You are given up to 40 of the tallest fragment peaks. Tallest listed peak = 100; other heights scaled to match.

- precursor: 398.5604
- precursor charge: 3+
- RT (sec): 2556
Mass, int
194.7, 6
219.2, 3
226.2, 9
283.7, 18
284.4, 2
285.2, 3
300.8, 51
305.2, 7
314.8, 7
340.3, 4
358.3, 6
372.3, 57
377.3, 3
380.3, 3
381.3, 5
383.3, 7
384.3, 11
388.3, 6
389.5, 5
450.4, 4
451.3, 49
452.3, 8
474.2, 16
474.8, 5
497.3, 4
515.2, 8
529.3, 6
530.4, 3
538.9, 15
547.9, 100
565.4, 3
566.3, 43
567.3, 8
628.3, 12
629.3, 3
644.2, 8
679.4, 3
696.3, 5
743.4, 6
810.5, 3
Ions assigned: 219.2 is a2, 226.2 is y1++, 283.7 is y2++, 314.8 is b5++, 340.3 is y3++, 372.3 is b6++, 384.3 is b3, 451.3 is y1, 452.3 is y1 M+1, 474.2 is y5++, 497.3 is b4-H2O, 515.2 is b4, 538.9 is y6-H2O++, 547.9 is y6++, 566.3 is y2, 567.3 is y2 M+1, 628.3 is b5, 629.3 is b5 M+1, 679.4 is y3, 743.4 is b6, 810.5 is y4
Putative peptide: VFHMLDK(tmtpro) [99%]
Precursor error: -0.4 ppm; Explained intensity: 74%; Bonds covered: 6 of 6; Protein's organism: Homo sapiens

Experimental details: The origin of the sample is Homo sapiens. Conditions of this sample: material: retina (macular punch inferior to fovea); mixed in multiplex: post-mortem interval 12 h and 18 h, 7 donors; fraction: high pH fraction 22% acetonitrile. The peptides result from digestion with trypsin. Instrument: Orbitrap Eclipse; fragmentation: CID. Fragment masses are of low resolution, good to about 0.5 m/z.